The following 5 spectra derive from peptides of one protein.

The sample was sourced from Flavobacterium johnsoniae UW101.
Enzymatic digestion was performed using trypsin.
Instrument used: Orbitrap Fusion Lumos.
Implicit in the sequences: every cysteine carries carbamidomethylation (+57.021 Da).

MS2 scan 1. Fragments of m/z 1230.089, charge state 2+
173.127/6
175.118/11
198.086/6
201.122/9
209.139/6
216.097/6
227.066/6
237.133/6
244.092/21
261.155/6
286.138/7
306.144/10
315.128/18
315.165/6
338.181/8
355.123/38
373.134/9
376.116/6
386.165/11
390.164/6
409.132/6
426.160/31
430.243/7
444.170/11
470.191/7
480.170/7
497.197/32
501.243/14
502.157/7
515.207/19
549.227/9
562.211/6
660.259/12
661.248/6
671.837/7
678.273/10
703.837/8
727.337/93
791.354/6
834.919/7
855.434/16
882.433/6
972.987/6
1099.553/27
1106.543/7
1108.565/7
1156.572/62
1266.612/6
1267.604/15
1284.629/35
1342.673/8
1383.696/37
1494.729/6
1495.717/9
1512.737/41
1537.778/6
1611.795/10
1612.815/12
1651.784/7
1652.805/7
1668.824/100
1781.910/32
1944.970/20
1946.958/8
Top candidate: EDQAAYIGVEVQGPFKPEYYR
Confidence: secure, 99%
Fragment matches: 175.118 (y1+); 216.097 (internal-DQ-CO); 227.066 (b2-H2O+); 244.092 (internal-DQ); 286.138 (internal-GVE); 306.144 (internal-AAY); 315.128 (internal-DQA); 338.181 (y2+); 355.123 (b3-H2O+); 373.134 (b3+); 386.165 (internal-DQAA); 390.164 (internal-PEY); 426.160 (b4-H2O+); 430.243 (internal-GPFK); 444.170 (b4+); 497.197 (b5-H2O+); 501.243 (y3+); 515.207 (b5+); 660.259 (b6-H2O+); 661.248 (b6-NH3+); 678.273 (b6+); 727.337 (y5+); 791.354 (b7+); 834.919 (y14++); 855.434 (y6+); 972.987 (y16++); 1099.553 (y8+); 1156.572 (y9+); 1266.612 (y10-H2O+); 1267.604 (y10-NH3+); 1284.629 (y10+); 1383.696 (y11+); 1494.729 (y12-H2O+); 1495.717 (y12-NH3+); 1512.737 (y12+); 1611.795 (y13+); 1668.824 (y14+); 1781.910 (y15+); 1944.970 (y16+)

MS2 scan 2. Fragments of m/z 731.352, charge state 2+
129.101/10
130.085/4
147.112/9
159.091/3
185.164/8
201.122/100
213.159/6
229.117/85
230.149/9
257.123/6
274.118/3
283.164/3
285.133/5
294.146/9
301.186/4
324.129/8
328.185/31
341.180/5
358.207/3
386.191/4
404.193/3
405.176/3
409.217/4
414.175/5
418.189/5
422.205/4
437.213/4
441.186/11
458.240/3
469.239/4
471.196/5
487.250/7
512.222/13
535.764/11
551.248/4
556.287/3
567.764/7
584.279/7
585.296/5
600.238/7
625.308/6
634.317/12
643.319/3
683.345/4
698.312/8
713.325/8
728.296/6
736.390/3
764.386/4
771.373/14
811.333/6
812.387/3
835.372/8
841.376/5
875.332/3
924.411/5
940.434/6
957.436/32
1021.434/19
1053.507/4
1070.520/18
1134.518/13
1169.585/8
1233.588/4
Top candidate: DIVLGEHFEQM[+15.9949]K
Confidence: secure, 99%
Fragment matches: 129.101 (y1-H2O+); 130.085 (y1-NH3+); 147.112 (y1+); 185.164 (internal-IV-CO); 201.122 (a2+); 213.159 (internal-IV); 229.117 (b2+); 230.149 (y2-CH4SO+); 285.133 (internal-HF); 294.146 (y2+); 324.129 (internal-GEH); 328.185 (b3+); 358.207 (y3-CH4SO+); 386.191 (y6-CH4SO++); 404.193 (y3-H2O+); 405.176 (y3-NH3+); 414.175 (internal-EHF); 418.189 (y6++); 422.205 (y3+); 437.213 (internal-LGEH); 471.196 (internal-GEHF); 487.250 (y4-CH4SO+); 535.764 (y9-CH4SO++); 551.248 (y4+); 567.764 (y9++); 634.317 (y5-CH4SO+); 698.312 (y5+); 736.390 (a7+); 764.386 (b7+); 771.373 (y6-CH4SO+); 835.372 (y6+); 957.436 (y8-CH4SO+); 1021.434 (y8+); 1070.520 (y9-CH4SO+); 1134.518 (y9+); 1169.585 (y10-CH4SO+); 1233.588 (y10+)

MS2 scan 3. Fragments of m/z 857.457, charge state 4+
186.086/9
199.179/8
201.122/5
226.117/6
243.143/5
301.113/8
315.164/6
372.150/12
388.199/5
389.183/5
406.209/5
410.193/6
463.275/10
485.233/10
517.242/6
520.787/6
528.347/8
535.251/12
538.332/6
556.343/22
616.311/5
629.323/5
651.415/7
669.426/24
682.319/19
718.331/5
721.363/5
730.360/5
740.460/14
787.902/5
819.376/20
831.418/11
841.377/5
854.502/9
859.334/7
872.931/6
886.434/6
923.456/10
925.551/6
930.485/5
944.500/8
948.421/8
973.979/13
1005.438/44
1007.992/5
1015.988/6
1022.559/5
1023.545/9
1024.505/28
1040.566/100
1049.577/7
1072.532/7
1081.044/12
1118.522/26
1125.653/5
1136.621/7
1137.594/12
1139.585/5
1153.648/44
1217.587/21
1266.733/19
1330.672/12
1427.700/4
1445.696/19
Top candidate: KLNTVIANADIIITTTGNKDIVLGEHFEQMK
Confidence: secure, 98%
Fragment matches: 186.086 (internal-AN); 201.122 (internal-TV); 243.143 (internal-NK); 301.113 (internal-NAD); 315.164 (internal-NTV); 372.150 (internal-ANAD); 388.199 (y3-H2O+); 389.183 (y3-NH3+); 406.209 (y3+); 410.193 (y6++); 463.275 (b9++); 517.242 (y4-H2O+); 520.787 (b10++); 528.347 (a5+); 535.251 (y4+); 538.332 (b5-H2O+); 556.343 (b5+); 651.415 (b6-H2O+); 669.426 (b6+); 682.319 (y5+); 740.460 (b7+); 819.376 (y6+); 854.502 (b8+); 872.931 (y15++); 923.456 (y16++); 948.421 (y7+); 973.979 (y17++); 1005.438 (y8+); 1015.988 (y18-NH3++); 1022.559 (b10-H2O+); 1023.545 (b10-NH3+); 1024.505 (y18++); 1040.566 (b10+); 1072.532 (y19-NH3++); 1081.044 (y19++); 1118.522 (y9+); 1125.653 (a11+); 1136.621 (b11-NH3+); 1137.594 (y20++); 1153.648 (b11+); 1217.587 (y10+); 1266.733 (b12+); 1330.672 (y11+); 1427.700 (y12-H2O+); 1445.696 (y12+)

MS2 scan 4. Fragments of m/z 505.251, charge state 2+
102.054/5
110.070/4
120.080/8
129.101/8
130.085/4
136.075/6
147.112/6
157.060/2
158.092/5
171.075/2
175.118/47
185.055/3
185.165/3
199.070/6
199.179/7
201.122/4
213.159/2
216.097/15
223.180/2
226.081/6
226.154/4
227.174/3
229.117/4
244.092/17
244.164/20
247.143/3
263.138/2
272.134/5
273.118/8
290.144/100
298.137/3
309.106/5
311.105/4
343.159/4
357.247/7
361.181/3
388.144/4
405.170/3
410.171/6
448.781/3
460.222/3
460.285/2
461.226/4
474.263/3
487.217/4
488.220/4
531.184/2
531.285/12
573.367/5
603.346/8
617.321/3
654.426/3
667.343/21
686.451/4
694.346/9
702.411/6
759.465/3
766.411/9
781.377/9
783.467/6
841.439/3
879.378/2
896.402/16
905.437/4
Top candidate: NEVYM[+15.9949]LPK
Confidence: secure, 99%
Fragment matches: 102.054 (E immonium); 129.101 (y1-H2O+); 130.085 (y1-NH3+); 136.075 (Y immonium); 147.112 (y1+); 216.097 (a2+); 226.081 (b2-H2O+); 226.154 (y2-H2O+); 244.092 (b2+); 244.164 (y2+); 343.159 (b3+); 357.247 (y3+); 410.171 (internal-VYM[+15.9949]); 603.346 (y5-CH4SO+); 667.343 (y5+); 702.411 (y6-CH4SO+); 766.411 (y6+)
Probable second peptide in the scan: M[+15.9949]PDGNVTVILQGKK [z=3] - 460.285 (y4+); 531.184 (b5+); 573.367 (y5+); 686.451 (y6+)

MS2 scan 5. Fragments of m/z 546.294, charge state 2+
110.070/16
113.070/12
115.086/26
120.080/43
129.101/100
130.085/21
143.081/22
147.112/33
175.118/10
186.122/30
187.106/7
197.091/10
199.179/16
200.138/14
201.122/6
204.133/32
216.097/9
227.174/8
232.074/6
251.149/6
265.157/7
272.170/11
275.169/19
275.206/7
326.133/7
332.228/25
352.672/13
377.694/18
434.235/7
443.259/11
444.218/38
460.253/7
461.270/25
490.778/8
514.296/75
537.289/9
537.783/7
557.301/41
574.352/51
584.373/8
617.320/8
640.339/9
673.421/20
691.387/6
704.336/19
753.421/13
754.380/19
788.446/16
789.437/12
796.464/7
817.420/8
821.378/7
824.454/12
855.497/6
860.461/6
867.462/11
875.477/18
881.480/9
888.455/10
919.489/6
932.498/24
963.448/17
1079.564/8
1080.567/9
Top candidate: RATDLM[+15.9949]LAGK
Confidence: secure, 99%
Fragment matches: 129.101 (y1-H2O+); 130.085 (y1-NH3+); 147.112 (y1+); 186.122 (y2-H2O+); 187.106 (y2-NH3+); 204.133 (y2+); 275.169 (y3+); 352.672 (b6++); 444.218 (b4+); 514.296 (parent-CH4SO++); 537.289 (parent-H2O++); 537.783 (parent-NH3++); 557.301 (b5+); 584.373 (y6-CH4SO+); 640.339 (b6-CH4SO+); 704.336 (b6+); 753.421 (b7-CH4SO+); 817.420 (b7+); 824.454 (b8-CH4SO+); 860.461 (a8+); 881.480 (b9-CH4SO+); 888.455 (b8+)
Probable second peptide in the scan: AAAKSQFGSDVLEGKK [z=3] - 143.081 (b2+); 275.206 (y2+); 332.228 (y3+); 461.270 (y4+); 574.352 (y5+); 673.421 (y6+); 788.446 (y7+); 875.477 (y8+); 932.498 (y9+); 963.448 (b10+); 1079.564 (y10+)

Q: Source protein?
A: Adenosylhomocysteinase (ahcY, A5FJK3).

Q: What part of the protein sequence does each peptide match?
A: RATDLMLAGK (211-220), KLNTVIANADIIITTTGNKDIVLGEHFEQMK (267-297), DIVLGEHFEQMK (286-297), NEVYMLPK (387-394), EDQAAYIGVEVQGPFKPEYYR (417-437).

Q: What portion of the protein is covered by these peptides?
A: In residues: 70 of 438, or 16%.